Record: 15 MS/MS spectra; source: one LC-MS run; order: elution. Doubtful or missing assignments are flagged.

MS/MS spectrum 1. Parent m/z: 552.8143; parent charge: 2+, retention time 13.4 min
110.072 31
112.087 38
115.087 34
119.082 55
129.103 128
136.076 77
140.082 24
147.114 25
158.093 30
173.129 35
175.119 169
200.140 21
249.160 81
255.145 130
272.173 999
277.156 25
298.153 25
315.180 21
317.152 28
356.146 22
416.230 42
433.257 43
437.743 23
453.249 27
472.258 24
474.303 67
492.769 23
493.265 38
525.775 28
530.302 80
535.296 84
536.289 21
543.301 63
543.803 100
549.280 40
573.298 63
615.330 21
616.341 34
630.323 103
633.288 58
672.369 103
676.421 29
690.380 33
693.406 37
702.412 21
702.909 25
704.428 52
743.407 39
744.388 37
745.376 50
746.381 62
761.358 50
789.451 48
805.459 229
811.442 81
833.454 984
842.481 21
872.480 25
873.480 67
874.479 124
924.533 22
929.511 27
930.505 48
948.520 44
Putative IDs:
1) TGRVTDIVSR via the M+1 peak: high
Assigned peaks:
- y1, 175.119
- y4, 474.303
- y6, 690.380
- y7, 789.451
- b3, 315.180
- b6, 630.323
- b7, 743.407
- b8, 842.481
- b9, 929.511
- y1-NH3, 158.093
- y6-H2O, 672.369
- b3-NH3, 298.153
- p-NH3(2+), 543.803
- imm. R-NH3, 112.087

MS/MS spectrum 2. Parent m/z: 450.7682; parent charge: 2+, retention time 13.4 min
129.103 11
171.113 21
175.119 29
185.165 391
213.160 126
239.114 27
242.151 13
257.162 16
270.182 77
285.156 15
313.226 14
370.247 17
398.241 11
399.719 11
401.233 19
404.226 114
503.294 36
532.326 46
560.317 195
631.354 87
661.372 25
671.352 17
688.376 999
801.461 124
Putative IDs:
1) VLGAGVGASR[+14.0157]: low
Assigned peaks:
- y4, 404.226
- y5, 503.294
- y6, 560.317
- y7, 631.354
- y8, 688.376
- y9, 801.461
- y9(2+), 401.233
- b2, 213.160
- b3, 270.182
- b5, 398.241
- y8-NH3, 671.352
- a2, 185.165
- a5, 370.247
- int(LG), 171.113
- int(LGA), 242.151
- int(GAGV), 285.156

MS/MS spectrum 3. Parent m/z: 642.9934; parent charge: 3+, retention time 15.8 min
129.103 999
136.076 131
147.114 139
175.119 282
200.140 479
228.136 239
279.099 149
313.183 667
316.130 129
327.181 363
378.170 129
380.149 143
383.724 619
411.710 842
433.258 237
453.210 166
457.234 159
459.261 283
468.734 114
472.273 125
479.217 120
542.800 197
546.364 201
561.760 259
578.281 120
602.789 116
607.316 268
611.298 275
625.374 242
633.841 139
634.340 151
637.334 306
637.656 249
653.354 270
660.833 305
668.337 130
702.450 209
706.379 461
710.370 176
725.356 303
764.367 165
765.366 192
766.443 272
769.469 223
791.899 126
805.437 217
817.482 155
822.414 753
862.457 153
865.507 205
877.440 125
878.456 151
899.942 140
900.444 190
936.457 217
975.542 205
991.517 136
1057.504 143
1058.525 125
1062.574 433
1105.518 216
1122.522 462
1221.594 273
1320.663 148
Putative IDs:
1) KTDYVVVGENPGS[+27.9949]KYDK: medium
Assigned peaks:
- y1, 147.114
- y5, 668.337
- y6, 725.356
- y7, 822.414
- y7(2+), 411.710
- y8, 936.457
- y8(2+), 468.734
- y10, 1122.522
- y10(2+), 561.760
- y11, 1221.594
- y11(2+), 611.298
- y12, 1320.663
- y12(2+), 660.833
- y13(2+), 710.370
- y14(2+), 791.899
- y16(2+), 899.942
- b5, 607.316
- b6, 706.379
- b9, 991.517
- y1-H2O, 129.103
- y11-NH3(2+), 602.789
- int(DYV), 378.170
- int(TDY), 380.149
- int(TDYV), 479.217
- imm. Y, 136.076
- y16(2+) M+1, 900.444

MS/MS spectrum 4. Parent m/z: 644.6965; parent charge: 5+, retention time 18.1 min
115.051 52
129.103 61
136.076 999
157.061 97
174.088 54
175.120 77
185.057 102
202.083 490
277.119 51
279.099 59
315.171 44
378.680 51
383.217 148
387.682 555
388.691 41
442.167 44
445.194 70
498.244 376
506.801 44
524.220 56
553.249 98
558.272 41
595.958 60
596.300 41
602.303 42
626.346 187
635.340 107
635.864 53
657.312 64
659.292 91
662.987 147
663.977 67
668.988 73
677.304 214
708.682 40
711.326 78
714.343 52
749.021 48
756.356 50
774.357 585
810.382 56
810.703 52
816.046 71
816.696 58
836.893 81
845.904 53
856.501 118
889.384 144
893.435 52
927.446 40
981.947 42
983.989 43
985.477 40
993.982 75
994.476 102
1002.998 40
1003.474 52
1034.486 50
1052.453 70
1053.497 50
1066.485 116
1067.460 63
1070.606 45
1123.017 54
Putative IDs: no reliable match

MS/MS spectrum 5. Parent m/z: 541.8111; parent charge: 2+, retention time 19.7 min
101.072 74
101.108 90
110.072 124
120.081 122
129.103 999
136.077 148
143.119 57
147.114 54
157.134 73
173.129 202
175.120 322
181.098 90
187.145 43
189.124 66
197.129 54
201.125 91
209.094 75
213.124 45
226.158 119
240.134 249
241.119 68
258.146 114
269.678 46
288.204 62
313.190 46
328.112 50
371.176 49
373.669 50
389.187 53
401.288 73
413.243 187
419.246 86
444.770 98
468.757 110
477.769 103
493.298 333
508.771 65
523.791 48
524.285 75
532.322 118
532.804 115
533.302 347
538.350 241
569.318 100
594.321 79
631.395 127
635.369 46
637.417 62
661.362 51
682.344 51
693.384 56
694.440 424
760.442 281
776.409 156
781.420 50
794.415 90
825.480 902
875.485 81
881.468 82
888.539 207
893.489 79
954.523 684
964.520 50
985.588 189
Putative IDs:
1) KEMGVHILR: high
Precursor mass error: +0.9 ppm; Termini: one end was not made by the enzyme
Assigned peaks:
- y1, 175.120
- y2, 288.204
- y3, 401.288
- y4, 538.350
- y4(2+), 269.678
- y5, 637.417
- y6, 694.440
- y7, 825.480
- y7(2+), 413.243
- y8, 954.523
- y8(2+), 477.769
- b2, 258.146
- b3, 389.187
- b6, 682.344
- y8-H2O(2+), 468.757
- b2-H2O, 240.134
- b2-NH3, 241.119
- b3-H2O, 371.176
- a1, 101.108
- p-H2O(2+), 532.804
- p-NH3(2+), 533.302
- imm. H, 110.072

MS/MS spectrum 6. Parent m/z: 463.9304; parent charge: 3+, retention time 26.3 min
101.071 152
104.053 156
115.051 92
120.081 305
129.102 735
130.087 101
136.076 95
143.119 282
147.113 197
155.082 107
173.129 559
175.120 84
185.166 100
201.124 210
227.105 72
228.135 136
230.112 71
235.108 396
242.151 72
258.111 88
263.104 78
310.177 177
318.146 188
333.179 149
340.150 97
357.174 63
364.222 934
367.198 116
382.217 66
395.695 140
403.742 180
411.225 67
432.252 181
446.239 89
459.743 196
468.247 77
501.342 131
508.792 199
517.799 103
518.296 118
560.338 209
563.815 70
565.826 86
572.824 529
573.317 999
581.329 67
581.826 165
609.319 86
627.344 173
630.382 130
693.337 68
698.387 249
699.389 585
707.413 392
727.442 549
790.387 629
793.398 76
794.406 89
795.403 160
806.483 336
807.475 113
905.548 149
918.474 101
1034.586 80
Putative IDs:
1) GGIQEVVFKVGEK: high
Precursor mass error: +2.2 ppm; Termini: one end was not made by the enzyme
Assigned peaks:
- y1, 147.113
- y3, 333.179
- y4, 432.252
- y5, 560.338
- y6, 707.413
- y7, 806.483
- y7(2+), 403.742
- y8, 905.548
- y9, 1034.586
- y9(2+), 517.799
- y10(2+), 581.826
- b2, 115.051
- b3, 228.135
- y1-H2O, 129.102
- y1-NH3, 130.087
- y9-H2O(2+), 508.792
- y10-H2O(2+), 572.824
- y10-NH3(2+), 573.317
- imm. Q, 101.071
- imm. F, 120.081
- y9(2+) M+1, 518.296

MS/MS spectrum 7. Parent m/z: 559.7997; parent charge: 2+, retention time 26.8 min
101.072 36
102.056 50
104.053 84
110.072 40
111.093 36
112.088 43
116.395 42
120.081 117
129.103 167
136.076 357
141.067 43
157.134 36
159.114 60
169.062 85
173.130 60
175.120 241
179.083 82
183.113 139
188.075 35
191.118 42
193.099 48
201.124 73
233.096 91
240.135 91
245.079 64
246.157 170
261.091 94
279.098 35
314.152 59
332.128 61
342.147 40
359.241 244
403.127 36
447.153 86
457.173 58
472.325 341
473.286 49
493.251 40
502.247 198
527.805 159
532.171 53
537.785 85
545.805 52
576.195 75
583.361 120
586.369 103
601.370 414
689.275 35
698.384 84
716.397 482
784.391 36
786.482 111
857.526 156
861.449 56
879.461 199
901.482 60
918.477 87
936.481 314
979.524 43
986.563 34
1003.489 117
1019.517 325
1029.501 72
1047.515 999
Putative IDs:
1) VT[-18.0106]GYDELLAR: fairly high
Precursor mass error: +7.2 ppm
Assigned peaks:
- y1, 175.120
- y2, 246.157
- y3, 359.241
- y4, 472.325
- y5, 601.370
- y6, 716.397
- y7, 879.461
- y8, 936.481
- y9, 1019.517
- b2, 183.113
- b3, 240.135
- y5-H2O, 583.361
- y6-H2O, 698.384
- y7-H2O, 861.449
- y8-H2O, 918.477
- int(T[-18.0106]G), 141.067
- int(DE), 245.079
- int(YD), 279.098
- imm. E, 102.056
- imm. R-NH3, 112.088
- imm. Y, 136.076

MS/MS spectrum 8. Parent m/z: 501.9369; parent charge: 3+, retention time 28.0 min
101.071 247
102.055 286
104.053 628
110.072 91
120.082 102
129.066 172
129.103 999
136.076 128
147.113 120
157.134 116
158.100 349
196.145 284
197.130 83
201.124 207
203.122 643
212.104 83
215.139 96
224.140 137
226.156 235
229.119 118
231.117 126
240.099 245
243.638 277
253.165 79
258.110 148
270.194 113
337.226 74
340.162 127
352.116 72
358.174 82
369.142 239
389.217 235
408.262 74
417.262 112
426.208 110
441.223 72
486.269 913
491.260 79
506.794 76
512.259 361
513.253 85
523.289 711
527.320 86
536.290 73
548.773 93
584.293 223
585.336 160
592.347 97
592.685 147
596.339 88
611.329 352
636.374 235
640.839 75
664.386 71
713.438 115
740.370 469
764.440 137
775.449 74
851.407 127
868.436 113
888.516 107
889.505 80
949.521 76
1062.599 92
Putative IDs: no confident match

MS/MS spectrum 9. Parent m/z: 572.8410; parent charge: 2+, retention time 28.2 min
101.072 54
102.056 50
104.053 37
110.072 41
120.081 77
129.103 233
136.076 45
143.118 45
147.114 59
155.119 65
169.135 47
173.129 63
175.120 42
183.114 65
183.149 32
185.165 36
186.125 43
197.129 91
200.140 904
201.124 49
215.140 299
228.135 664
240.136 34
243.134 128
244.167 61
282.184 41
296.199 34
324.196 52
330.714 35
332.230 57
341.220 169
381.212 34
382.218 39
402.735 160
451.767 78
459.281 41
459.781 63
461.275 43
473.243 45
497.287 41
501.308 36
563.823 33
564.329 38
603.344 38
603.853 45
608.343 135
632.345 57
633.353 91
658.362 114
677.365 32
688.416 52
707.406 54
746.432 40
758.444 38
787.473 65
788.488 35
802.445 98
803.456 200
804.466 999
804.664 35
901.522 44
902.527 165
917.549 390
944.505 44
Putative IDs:
1) NILPVFEGKK: high
Precursor mass error: +2.0 ppm; Termini: one end was not made by the enzyme
Assigned peaks:
- y1, 147.114
- y3, 332.230
- y4, 461.275
- y5, 608.343
- y6, 707.406
- y7, 804.466
- y7(2+), 402.735
- y8, 917.549
- y8(2+), 459.281
- b2, 228.135
- b3, 341.220
- y1-H2O, 129.103
- b3-NH3, 324.196
- a2, 200.140
- p-NH3(2+), 564.329
- int(PV-CO), 169.135
- int(GK), 186.125
- int(PV), 197.129
- int(PVFE), 473.243
- int(PVFEGK), 658.362
- imm. E, 102.056
- imm. F, 120.081

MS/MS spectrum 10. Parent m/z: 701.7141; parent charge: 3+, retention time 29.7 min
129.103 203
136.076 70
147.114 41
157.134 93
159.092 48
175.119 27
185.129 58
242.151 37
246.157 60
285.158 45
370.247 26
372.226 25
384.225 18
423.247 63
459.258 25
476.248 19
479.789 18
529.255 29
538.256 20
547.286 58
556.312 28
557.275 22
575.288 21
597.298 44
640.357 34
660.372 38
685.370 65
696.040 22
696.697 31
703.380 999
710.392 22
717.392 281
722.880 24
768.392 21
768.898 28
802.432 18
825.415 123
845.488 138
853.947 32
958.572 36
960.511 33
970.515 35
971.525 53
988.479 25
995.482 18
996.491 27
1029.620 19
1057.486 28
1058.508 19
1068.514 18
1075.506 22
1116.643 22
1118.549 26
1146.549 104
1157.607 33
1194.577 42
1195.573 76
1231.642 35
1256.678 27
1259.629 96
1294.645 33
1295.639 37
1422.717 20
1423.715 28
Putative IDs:
1) LAGGVAVIQVGAATETEMKEK via the M+1 peak: low
Assigned peaks:
- y1, 147.114
- y8, 995.482
- y11, 1194.577
- b2, 185.129
- b3, 242.151
- y1-H2O, 129.103
- a2, 157.134
- y8 M+1, 996.491
- y11 M+1, 1195.573

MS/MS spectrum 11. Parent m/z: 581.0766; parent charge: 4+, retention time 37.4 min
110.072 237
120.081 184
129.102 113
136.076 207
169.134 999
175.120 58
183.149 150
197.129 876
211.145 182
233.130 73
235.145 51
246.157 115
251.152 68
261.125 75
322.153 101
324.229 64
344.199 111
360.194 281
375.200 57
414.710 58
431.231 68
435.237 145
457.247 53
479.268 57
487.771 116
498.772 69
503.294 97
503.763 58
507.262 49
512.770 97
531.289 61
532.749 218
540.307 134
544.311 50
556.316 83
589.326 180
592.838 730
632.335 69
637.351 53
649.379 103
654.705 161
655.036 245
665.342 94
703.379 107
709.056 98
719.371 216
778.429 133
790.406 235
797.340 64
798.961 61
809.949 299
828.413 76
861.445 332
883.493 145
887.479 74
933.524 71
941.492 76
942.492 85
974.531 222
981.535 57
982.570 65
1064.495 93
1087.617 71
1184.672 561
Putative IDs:
1) PVYPVFPSHIPLLAASEKEAR: high
Precursor mass error: +8.3 ppm; Termini: one end was not made by the enzyme
Assigned peaks:
- y1, 175.120
- y2, 246.157
- y3, 375.200
- y4, 503.294
- y5, 632.335
- y6, 719.371
- y7, 790.406
- y8, 861.445
- y8(2+), 431.231
- y9, 974.531
- y9(2+), 487.771
- y10, 1087.617
- y10(2+), 544.311
- y11, 1184.672
- y11(2+), 592.838
- y12(2+), 649.379
- y15(2+), 809.949
- y15(3+), 540.307
- y16(2+), 883.493
- y16(3+), 589.326
- y18(2+), 981.535
- y18(3+), 654.705
- y19(3+), 709.056
- b2, 197.129
- b3, 360.194
- b4, 457.247
- b5, 556.316
- b6, 703.379
- b8, 887.479
- b9(2+), 512.770
- b9-H2O(2+), 503.763
- a2, 169.134
- int(IP-CO), 183.149
- int(IP), 211.145
- int(YP-CO), 233.130
- int(HI), 251.152
- int(YP), 261.125
- int(PSH), 322.153
- int(IPL), 324.229
- int(PVF), 344.199
- int(PSHI), 435.237
- int(YPVF), 507.262
- int(PVFPSH), 665.342
- imm. H, 110.072
- imm. F, 120.081
- imm. Y, 136.076
- y18(3+) M+1, 655.036

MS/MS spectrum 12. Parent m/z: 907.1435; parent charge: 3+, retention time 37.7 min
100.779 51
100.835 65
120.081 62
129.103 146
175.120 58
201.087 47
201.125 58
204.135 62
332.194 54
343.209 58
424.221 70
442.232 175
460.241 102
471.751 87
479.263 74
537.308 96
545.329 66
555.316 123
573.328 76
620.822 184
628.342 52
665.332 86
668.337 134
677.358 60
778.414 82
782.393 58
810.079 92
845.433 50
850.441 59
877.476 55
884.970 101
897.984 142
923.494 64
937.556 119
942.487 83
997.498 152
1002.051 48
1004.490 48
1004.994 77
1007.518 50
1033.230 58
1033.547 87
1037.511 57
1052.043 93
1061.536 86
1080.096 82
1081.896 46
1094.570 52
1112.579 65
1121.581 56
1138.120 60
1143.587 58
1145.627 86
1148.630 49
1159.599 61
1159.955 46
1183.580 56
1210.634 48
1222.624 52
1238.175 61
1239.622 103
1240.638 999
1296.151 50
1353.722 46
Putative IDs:
1) DLAEMGVTRPPVEVTADPVLGLDPAR via the M+1 peak: fairly high
Assigned peaks:
- y1, 175.120
- y3, 343.209
- y6, 628.342
- y9, 937.556
- y19(2+), 1002.051
- y21(2+), 1080.096
- y22(2+), 1145.627
- a2, 201.125

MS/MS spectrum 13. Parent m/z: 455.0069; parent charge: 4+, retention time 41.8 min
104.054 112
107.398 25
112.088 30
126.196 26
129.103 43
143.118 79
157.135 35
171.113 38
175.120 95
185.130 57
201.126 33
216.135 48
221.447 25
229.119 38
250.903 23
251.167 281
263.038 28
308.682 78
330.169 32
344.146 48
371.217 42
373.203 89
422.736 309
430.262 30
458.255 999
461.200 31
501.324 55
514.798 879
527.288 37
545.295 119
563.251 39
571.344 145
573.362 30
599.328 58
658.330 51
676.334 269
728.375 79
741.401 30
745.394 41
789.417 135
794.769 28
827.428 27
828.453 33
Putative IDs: no peptide assigned

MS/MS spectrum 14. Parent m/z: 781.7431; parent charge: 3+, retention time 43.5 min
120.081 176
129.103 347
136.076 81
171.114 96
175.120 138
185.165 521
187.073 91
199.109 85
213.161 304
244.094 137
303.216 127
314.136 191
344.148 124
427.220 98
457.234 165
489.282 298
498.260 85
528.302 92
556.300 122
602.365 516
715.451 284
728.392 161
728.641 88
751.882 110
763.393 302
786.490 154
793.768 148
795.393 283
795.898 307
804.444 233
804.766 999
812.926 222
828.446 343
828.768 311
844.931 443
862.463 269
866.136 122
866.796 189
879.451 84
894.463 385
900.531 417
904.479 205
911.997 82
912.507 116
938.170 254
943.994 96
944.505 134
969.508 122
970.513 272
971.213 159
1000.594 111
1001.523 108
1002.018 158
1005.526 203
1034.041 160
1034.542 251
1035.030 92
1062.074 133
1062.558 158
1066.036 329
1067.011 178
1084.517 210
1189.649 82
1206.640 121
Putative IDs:
1) LVEDVVVGAM[+15.9949]TAE[+14.0157]SALSYFRR: very low
Assigned peaks:
- y1, 175.120
- y5, 728.392
- y7, 912.507
- y14(2+), 795.393
- y15(2+), 844.931
- y16(2+), 894.463
- y17(2+), 943.994
- y18(2+), 1001.523
- y19(2+), 1066.036
- b2, 213.161
- b4, 457.234
- b5, 556.300
- y14-CH4SO(2+), 763.393
- y15-CH4SO(2+), 812.926
- y16-CH4SO(2+), 862.463
- y17-CH4SO(2+), 911.997
- y18-CH4SO(2+), 969.508
- y19-CH4SO(2+), 1034.041
- a2, 185.165
- a5, 528.302
- int(VED), 344.148
- imm. F, 120.081
- imm. Y, 136.076
- y14(2+) M+1, 795.898
- y18(2+) M+1, 1002.018
- y19-CH4SO(2+) M+1, 1034.542

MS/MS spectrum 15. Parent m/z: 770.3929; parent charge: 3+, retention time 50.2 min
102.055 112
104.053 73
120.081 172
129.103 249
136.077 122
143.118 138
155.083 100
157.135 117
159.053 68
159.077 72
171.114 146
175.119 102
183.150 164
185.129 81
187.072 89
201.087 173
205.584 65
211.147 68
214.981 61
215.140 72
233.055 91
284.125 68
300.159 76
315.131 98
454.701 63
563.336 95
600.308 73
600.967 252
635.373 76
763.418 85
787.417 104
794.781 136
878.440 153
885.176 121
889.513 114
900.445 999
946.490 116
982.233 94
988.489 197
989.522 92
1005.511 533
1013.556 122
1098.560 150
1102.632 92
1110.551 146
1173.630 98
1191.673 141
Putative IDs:
1) IGEPIPESTIVSSVDEAVAFAR with a sodium ion in place of a proton (+21.982 Da) (unlocalised): low
Assigned peaks:
- y1, 175.119
- y5, 563.336
- y7, 763.418
- y8, 878.440
- y17(2+), 900.445
- y19(2+), 1005.511
- y21(2+), 1098.560
- b2, 171.114
- b3, 300.159
- a2, 143.118
- int(GEP), 284.125
- imm. E, 102.055
- imm. F, 120.081

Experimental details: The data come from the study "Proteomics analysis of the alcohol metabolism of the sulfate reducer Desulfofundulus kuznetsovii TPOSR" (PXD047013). The origin of the sample is Desulfofundulus sp. TPOSR. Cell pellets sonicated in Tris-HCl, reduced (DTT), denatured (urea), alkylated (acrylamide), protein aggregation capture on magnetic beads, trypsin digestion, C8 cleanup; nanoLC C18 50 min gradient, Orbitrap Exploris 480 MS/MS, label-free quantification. Sample conditions: strain: TPOSR (DSM 110707); genome: GCF_011393055.1; material: cells; treatment: lactate (20 mM) as electron donor; time: mid-exponential phase. The enzyme used for digestion was trypsin. Acquisition: HCD on Orbitrap Exploris 480.